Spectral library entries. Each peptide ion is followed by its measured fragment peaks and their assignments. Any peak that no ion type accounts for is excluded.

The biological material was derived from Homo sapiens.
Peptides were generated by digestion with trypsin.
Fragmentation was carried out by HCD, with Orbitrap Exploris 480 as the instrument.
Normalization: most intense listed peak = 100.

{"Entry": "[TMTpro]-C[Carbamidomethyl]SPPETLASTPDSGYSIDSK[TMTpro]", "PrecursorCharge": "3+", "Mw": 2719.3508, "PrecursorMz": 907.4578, "mzs": [136.076,305.214,324.155,451.320,465.245,534.267,538.351,552.277,653.378,766.465,853.496,875.425,958.458,976.474,1160.600,1161.603,1275.640,1372.696], "intensities": [32,50,11,100,21,10,34,58,33,15,18,10,10,20,10,12,11,15], "assignment": ["imm Y","cleaved tag","internal-PPE","y1","b1","b2-H2O","y2","b2","y3","y4","y5","b5","b6-H2O","b6","b8","b8+i","y9","y10"]}
Confidence: 0.99

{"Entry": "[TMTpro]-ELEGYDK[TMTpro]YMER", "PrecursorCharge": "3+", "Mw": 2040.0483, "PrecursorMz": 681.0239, "mzs": [112.087,136.076,158.092,175.119,287.136,304.162,305.215,406.263,434.257,435.203,515.788,547.342,598.266,648.389,676.384,683.344,722.403,733.406,803.937,804.402,896.468,1011.497,1030.568,1365.682,1494.718,1607.816], "intensities": [9,42,12,100,7,8,28,14,43,10,27,17,12,8,24,11,17,21,7,8,8,18,13,16,8,9], "assignment": ["imm R-NH3","imm Y","y1-NH3","y1","y2-NH3","y2","cleaved tag","a1","b1","y3","y5(2+)","b2","y4","a3","b3","y8(2+)","b7(2+)","b4","b8(2+)","y10(2+)","b5","b6","y5","y8","y9","y10"]}
Confidence: 0.99

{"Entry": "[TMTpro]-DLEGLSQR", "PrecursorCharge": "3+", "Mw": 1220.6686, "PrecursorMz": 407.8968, "mzs": [112.087,143.118,158.092,171.113,175.119,201.123,216.098,258.145,271.656,286.151,303.177,305.214,373.183,390.209,420.241,485.282,503.293,505.330,533.325,542.306,543.284,560.315,634.373,662.368,671.347,689.357,701.378,719.389], "intensities": [3,17,6,5,25,1,10,1,1,6,6,6,6,48,100,1,9,11,40,2,2,40,3,7,7,5,1,11], "assignment": ["imm R-NH3","internal-GL-CO","y1-NH3","internal-GL","y1","internal-LS","internal-SQ","internal-GLS","y5-H2O(2+)","y2-NH3","y2","cleaved tag","y3-NH3","y3","b1","y4-H2O","y4","a2","b2","y5-H2O","y5-NH3","y5","a3","b3","y6-H2O","y6","b4-H2O","b4"]}
Confidence: 0.99